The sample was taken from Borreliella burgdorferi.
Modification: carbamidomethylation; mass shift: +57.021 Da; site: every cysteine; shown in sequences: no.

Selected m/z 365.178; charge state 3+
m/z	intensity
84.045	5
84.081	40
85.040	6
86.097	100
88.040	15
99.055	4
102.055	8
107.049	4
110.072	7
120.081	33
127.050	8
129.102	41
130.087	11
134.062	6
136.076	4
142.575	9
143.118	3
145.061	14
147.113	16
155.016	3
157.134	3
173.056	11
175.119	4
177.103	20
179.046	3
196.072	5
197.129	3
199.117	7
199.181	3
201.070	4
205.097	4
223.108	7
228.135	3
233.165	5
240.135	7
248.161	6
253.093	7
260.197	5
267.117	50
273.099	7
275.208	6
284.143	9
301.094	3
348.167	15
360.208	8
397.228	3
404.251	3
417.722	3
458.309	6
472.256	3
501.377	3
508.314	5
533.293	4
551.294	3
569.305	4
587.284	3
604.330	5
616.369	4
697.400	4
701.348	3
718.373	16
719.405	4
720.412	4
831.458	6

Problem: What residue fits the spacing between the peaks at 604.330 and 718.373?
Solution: gap=114.043; residue=asparagine (N); residue mass=114.043

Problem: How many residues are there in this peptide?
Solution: 9 residues in total.

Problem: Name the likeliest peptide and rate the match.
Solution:
* DM[Oxidation]LNETNLK, confident

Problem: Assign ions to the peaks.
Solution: 84.045 Imm-E-H2O; 84.081 Imm-K-NH3; 86.097 Imm-L/I; 88.040 a1+; 102.055 Imm-E; 129.102 y1-H2O+; 130.087 y1-NH3+; 147.113 y1+; 260.197 y2+; 604.330 y5+; 701.348 y6-NH3+; 718.373 y6+; 831.458 y7+

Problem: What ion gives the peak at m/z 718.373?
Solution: The peak at m/z 718.373 is y6+: the last 6 residues (NETNLK), charge 1+.

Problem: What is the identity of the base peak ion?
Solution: The ion Imm-L/I accounts for m/z 86.097: the immonium ion of leucine or isoleucine.